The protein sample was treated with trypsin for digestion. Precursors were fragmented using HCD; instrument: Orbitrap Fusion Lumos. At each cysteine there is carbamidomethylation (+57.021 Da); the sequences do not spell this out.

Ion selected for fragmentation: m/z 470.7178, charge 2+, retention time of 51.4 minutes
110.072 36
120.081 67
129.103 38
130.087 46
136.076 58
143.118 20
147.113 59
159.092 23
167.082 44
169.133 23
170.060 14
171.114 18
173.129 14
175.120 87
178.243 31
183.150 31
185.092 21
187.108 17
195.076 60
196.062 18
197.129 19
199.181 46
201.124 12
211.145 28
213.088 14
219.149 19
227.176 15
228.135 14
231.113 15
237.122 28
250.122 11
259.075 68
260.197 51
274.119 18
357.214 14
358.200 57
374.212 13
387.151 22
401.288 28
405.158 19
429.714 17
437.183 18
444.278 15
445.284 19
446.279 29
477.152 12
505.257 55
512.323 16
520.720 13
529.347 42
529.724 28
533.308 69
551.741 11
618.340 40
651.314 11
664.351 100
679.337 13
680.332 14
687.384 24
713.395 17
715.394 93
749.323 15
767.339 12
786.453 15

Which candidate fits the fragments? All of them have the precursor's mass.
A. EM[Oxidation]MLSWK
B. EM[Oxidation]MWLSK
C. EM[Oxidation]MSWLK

Option C. Matched fragment ions of the b and y series: 3 for A, 3 for B and 5 for C.

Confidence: 0.98
Ion assignments: 129.10: y1-H2O; 130.09: y1-NH3; 147.11: y1; 159.09: Imm-W; 213.09: b2-CH4SO; 259.08: b2-H2O; 260.20: y2; 387.15: int. MSW-H2O; 405.16: int. MSW; 446.28: y3; 477.15: b4-H2O; 533.31: y4; 664.35: y5